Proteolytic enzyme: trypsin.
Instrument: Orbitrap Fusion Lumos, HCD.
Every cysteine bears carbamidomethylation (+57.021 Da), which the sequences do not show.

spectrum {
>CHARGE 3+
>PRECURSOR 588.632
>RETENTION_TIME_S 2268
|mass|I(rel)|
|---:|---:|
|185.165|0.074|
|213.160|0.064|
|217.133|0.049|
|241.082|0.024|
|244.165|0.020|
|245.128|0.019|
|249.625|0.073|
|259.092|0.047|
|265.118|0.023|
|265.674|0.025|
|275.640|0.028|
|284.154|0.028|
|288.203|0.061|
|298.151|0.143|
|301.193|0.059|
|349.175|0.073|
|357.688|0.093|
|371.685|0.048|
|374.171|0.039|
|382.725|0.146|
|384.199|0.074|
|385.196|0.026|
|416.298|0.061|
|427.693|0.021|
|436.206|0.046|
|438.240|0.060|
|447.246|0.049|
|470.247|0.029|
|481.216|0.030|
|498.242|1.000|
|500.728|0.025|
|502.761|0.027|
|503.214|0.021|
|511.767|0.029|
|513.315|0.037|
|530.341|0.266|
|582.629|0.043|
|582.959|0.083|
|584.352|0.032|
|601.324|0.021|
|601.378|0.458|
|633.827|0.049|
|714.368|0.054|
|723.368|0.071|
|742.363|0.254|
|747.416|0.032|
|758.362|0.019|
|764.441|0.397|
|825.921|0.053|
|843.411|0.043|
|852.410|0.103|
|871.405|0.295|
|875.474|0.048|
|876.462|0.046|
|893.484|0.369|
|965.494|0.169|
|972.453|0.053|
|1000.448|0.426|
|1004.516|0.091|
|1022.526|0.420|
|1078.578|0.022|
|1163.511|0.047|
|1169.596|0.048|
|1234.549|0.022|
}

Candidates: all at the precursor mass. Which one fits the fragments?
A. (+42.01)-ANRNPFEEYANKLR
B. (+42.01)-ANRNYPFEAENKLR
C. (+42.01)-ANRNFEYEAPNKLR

A, that is, (+42.01)-ANRNPFEEYANKLR. Ion types: b and y; matched: 27 for A, 11 for B and 10 for C.

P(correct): 0.99
Peak annotations: PF-CO internal = 217.133; EE-H2O internal = 241.082; PF internal = 245.128; b4++ = 249.625; EE internal = 259.092; y4++ = 265.674; y2 = 288.203; b5++ = 298.151; y5++ = 301.193; b6++ = 371.685; PFE internal = 374.171; y6++ = 382.725; b3 = 384.199; NRN internal = 385.196; y3 = 416.298; b7-NH3++ = 427.693; b7++ = 436.206; y7-H2O++ = 438.240; y7++ = 447.246; a4 = 470.247; b4-NH3 = 481.216; b4 = 498.242; b8++ = 500.728; y8-H2O++ = 502.761; PFEE internal = 503.214; y8++ = 511.767; y4-NH3 = 513.315; y4 = 530.341; p-H2O+++ = 582.629; p-NH3+++ = 582.959; y5-NH3 = 584.352; y5 = 601.378; y10++ = 633.827; a6 = 714.368; b6 = 742.363; y6-NH3 = 747.416; y6 = 764.441; y13++ = 825.921; a7 = 843.411; b7 = 871.405; y7-H2O = 875.474; y7-NH3 = 876.462; y7 = 893.484; a8 = 972.453; b8 = 1000.448; y8-H2O = 1004.516; y8 = 1022.526; b9 = 1163.511; y9 = 1169.596; b10 = 1234.549